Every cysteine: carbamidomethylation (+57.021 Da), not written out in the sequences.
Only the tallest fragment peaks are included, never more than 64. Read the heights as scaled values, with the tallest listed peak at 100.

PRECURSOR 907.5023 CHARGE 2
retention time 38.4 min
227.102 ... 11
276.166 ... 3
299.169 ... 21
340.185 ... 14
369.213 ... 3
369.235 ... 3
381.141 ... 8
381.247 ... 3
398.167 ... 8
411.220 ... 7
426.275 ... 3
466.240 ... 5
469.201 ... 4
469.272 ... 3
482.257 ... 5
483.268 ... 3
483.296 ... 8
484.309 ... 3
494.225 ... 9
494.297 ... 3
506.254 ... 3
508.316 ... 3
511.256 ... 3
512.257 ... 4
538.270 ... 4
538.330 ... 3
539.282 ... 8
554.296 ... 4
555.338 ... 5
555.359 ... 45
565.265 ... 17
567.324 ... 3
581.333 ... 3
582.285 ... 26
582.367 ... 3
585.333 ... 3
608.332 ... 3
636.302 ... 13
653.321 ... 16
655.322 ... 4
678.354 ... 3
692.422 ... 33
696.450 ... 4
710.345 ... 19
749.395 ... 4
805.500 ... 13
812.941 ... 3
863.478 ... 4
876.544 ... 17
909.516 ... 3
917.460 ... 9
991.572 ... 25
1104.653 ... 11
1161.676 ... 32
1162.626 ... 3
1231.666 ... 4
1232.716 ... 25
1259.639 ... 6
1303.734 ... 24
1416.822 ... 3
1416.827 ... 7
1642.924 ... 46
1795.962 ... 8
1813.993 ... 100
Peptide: GNPELAAGIDALHPAVLR, probability 99%
Mods: none
Formula: C80H132N24O24
Precursor error: +3.0 ppm
Matched intensity: 80%
Backbone bonds with an ion: 11 of 17
Order not fixed by the main ion series: G1-N2, P3-E4, P14-R18
Annotated peaks: 227.102 is int. PE; 340.185 is int. PEL; 381.141 is b4-NH3; 381.247 is int. PAVL; 398.167 is b4; 411.220 is int. PELA; 482.257 is int. PELAA; 494.225 is b5-NH3; 511.256 is b5; 538.330 is y5-NH3; 539.282 is int. PELAAG; 554.296 is a6; 555.359 is y5; 565.265 is b6-NH3; 581.333 is y11 2+; 582.285 is b6; 636.302 is b7-NH3; 653.321 is b7; 692.422 is y6; 710.345 is b8; 805.500 is y7; 876.544 is y8; 991.572 is y9; 1104.653 is y10; 1161.676 is y11; 1232.716 is y12; 1259.639 is b13; 1303.734 is y13; 1416.827 is y14; 1642.924 is y16; 1813.993 is p

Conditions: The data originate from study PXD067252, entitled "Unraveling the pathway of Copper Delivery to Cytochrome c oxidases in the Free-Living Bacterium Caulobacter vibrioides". Derived from Caulobacter vibrioides NA1000. The sample: strain: NA1000; material: whole cells. Protease: trypsin. Acquired on timsTOF Pro.